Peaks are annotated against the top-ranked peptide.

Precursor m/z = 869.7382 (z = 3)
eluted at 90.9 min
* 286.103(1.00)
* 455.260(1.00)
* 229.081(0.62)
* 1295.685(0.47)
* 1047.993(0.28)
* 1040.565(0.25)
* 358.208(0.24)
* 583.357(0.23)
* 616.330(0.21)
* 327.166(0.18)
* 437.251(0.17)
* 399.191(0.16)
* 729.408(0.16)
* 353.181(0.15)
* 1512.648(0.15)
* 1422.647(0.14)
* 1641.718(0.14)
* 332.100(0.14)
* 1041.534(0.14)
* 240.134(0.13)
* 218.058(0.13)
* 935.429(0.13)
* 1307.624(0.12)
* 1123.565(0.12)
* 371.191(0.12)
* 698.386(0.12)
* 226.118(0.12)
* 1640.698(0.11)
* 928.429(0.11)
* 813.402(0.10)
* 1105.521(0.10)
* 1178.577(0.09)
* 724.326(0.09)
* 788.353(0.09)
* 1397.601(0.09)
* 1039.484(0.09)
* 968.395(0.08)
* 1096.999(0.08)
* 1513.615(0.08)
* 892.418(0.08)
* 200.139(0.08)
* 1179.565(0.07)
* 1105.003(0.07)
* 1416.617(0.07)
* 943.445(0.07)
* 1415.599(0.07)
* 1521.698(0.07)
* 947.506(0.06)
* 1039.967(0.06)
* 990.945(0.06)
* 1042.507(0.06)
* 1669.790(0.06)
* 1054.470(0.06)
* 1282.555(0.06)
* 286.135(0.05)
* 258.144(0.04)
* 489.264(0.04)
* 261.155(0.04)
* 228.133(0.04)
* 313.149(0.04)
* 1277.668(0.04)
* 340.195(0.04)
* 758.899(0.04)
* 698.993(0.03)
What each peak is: 261.155 y3+ +GGK, 358.208 y4+ +P, 455.260 y5+ +P, 228.133 y5++, 583.357 y6+ +K, 698.386 y7+ +D, 813.402 y8+ +D, 928.429 y9+ +D, 1041.534 y10+ +L, 1178.577 y11+ +H, 1307.624 y12+ +E, 1422.647 y13+ +D, 1521.698 y14+ +V, 935.429 y17++ +SNF, 1047.993 y19++ +PQ, 1105.003 y20++ +N, 229.081 b2+ +(+42.01)-AD, 286.103 b3+ +G, 399.191 b4+ +I, 340.195 y4-H2O+, 990.945 y18-NH3++, 1039.484 y19-NH3++, 1282.555 b12-H2O+, 371.191 a4+, 226.118 int. PQ, 313.149 int. PQS
Top candidate: (+42.01)-ADGINPQSNFVDEHLDDDKPPGGK 0.99
Mods: acetylation on the N-terminus
Molecular formula: C111H167N31O42
Error: +1.6 ppm
Matched intensity: 56%
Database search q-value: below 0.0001
Protein: HSac2 domain-containing protein (MEDL_62383, A0A8S3V2Y4)
Protein positions: 2-25
Residues whose order the peaks leave open: A1-D2, P6-Q7, S8-F10, G22-K24

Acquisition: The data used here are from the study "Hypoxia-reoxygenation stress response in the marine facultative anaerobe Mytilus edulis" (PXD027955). Derived from Mytilus edulis. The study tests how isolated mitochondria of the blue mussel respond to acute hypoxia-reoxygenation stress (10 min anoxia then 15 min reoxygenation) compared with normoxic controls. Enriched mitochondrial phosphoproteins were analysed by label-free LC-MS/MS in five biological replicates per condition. The sample: material: digestive gland mitochondria; extract: phosphoprotein enrichment; treatment: hypoxia-reoxygenation (10 min anoxia, 15 min reoxygenation). Protease for the digest: trypsin. Instrument = Q Exactive.